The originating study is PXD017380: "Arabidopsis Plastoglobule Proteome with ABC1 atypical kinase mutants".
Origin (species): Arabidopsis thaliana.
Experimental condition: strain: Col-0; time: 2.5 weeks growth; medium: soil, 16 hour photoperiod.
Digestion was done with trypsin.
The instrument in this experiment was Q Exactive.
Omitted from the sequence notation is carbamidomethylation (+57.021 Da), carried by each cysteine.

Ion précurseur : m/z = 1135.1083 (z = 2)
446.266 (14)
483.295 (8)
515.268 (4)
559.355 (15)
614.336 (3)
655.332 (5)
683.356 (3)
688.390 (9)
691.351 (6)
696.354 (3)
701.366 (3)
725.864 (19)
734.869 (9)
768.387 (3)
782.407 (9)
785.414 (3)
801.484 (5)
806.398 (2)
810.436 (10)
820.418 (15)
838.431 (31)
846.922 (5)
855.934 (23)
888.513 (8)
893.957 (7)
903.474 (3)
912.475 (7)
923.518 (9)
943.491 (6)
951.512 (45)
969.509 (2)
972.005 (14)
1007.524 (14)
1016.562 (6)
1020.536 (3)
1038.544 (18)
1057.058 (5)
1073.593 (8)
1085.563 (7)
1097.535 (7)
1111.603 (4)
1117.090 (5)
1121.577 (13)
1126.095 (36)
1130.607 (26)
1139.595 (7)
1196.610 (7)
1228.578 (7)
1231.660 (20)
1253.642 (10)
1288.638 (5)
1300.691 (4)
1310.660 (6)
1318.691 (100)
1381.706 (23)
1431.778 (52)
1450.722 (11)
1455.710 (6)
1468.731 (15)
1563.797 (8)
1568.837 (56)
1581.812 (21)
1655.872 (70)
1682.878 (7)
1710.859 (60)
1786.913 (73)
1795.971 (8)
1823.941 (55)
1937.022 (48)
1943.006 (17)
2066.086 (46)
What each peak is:
mz,ion
446.266,y_4
483.295,b_6
559.355,y_5
614.336,b_7
683.356,b_8-H2O
688.390,y_6
691.351,b_16++
701.366,b_8
725.864,b_17-H2O++
734.869,b_17++
782.407,b_18-H2O++
801.484,y_7
810.436,a_9
820.418,b_9-H2O
838.431,b_9
846.922,b_19-H2O++
855.934,b_19++
888.513,y_8
893.957,y_18++
903.474,b_20-H2O++
912.475,b_20++
923.518,a_10
943.491,y_19++
951.512,b_10
972.005,y_20++
1007.524,y_21++
1016.562,y_10
1020.536,b_11-H2O
1038.544,b_11
1057.058,y_22++
1073.593,y_11
1085.563,y_23++
1111.603,a_12
1121.577,b_12-H2O
1126.095,precursor-H2O++
1130.607,y_12
1139.595,b_12
1196.610,b_13
1231.660,y_13
1253.642,b_14
1300.691,y_14-H2O
1310.660,b_15
1318.691,y_14
1381.706,b_16
1431.778,y_15
1450.722,b_17-H2O
1468.731,b_17
1563.797,b_18-H2O
1568.837,y_16
1581.812,b_18
1655.872,y_17
1710.859,b_19
1786.913,y_18
1823.941,b_20
1937.022,b_21
1943.006,y_20
2066.086,b_22
Peptide: VGVAGVMSHISTGGGASLELLEGK
Match confidence: 99%
Monoisotopic mass: 2268.1784 Da
Precursor error: +10.4 ppm
Cleavages seen: 22 of 23
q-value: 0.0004
Precursor neutral mass: 2268.202 Da